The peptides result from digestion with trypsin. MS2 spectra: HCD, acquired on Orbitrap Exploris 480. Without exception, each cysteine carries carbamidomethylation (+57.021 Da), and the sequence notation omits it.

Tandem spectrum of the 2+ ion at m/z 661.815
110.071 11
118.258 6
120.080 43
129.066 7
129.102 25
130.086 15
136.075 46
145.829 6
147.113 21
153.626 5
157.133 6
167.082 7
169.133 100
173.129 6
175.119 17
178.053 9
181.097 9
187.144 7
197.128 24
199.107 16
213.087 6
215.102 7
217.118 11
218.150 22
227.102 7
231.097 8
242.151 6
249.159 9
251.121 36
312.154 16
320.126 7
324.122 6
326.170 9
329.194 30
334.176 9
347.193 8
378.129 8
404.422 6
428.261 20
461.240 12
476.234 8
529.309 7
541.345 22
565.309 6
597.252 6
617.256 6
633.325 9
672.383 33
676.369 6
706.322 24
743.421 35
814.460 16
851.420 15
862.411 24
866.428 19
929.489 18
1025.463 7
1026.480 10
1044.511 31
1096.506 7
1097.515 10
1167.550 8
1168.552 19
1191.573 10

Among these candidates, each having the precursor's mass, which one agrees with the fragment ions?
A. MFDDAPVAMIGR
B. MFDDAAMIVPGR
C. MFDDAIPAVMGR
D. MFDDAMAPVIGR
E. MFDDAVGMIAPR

MFDDAAMIVPGR, listed as B. b and y ions matched to peaks: 6 for A, 10 for B, 6 for C, 7 for D and 6 for E.

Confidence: firm, 99%
Annotated peaks:
120.080: F immonium
175.119: y1
251.121: a2
329.194: y3
378.129: internal-FDD
428.261: y4
541.345: y5
672.383: y6
743.421: y7
814.460: y8
929.489: y9
1044.511: y10
1191.573: y11